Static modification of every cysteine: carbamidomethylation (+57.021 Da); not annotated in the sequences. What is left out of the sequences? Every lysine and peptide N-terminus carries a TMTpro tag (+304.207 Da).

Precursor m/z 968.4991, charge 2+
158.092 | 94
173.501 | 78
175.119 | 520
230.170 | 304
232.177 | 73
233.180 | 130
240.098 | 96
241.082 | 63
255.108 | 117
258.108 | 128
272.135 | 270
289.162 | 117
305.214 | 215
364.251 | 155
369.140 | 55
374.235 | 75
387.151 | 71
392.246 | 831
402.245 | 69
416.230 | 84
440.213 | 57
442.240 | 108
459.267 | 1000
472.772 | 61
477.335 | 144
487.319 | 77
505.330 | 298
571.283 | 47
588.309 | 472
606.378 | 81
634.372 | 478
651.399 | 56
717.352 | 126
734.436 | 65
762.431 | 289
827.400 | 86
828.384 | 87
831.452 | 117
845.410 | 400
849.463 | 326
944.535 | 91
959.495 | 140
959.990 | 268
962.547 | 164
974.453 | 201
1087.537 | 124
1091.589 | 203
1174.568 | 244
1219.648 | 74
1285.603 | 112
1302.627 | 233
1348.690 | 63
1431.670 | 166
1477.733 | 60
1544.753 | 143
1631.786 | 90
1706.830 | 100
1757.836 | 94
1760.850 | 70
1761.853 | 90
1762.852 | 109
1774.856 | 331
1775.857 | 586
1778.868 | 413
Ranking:
1) SIEQSIEQEEGLNR	0.99
Molecular formula: C74[13C]7H135N21[15N]2O31
Error: -1.7 ppm
Intensity explained: 75%
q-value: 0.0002
Source protein: Syntaxin-1A (Stx1a, P32851)
Species: Rattus norvegicus
Observed mass: 1934.984 Da
Order taken from the database: none
Ion assignments:
- 175.119: y1 +R
- 289.162: y2 +N
- 402.245: y3 +L
- 459.267: y4 +G
- 588.309: y5 +E
- 717.352: y6 +E
- 845.410: y7 +Q
- 974.453: y8 +E
- 1087.537: y9 +I
- 1174.568: y10 +S
- 1302.627: y11 +Q
- 1431.670: y12 +E
- 1544.753: y13 +I
- 392.246: b1 +S
- 505.330: b2 +I
- 634.372: b3 +E
- 762.431: b4 +Q
- 849.463: b5 +S
- 962.547: b6 +I
- 1091.589: b7 +E
- 1219.648: b8 +Q
- 1348.690: b9 +E
- 1477.733: b10 +E
- 158.092: y1-NH3
- 272.135: y2-NH3
- 442.240: y4-NH3
- 571.283: y5-NH3
- 827.400: y7-H2O
- 828.384: y7-NH3
- 1285.603: y11-NH3
- 487.319: b2-H2O
- 831.452: b5-H2O
- 944.535: b6-H2O
- 364.251: a1
- 477.335: a2
- 606.378: a3
- 734.436: a4
- 959.495: precursor-H2O²⁺
- 959.990: precursor-NH3²⁺
- 240.098: internal-EQ-H2O
- 258.108: internal-EQ
- 369.140: internal-EQE-H2O
- 387.151: internal-EQE
- 305.214: tag ion

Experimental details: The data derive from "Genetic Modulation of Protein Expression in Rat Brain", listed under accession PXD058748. Sample origin: Rattus norvegicus. Sample details: material: whole brain. Enzyme: trypsin. Spectra were recorded on Orbitrap Fusion using HCD fragmentation.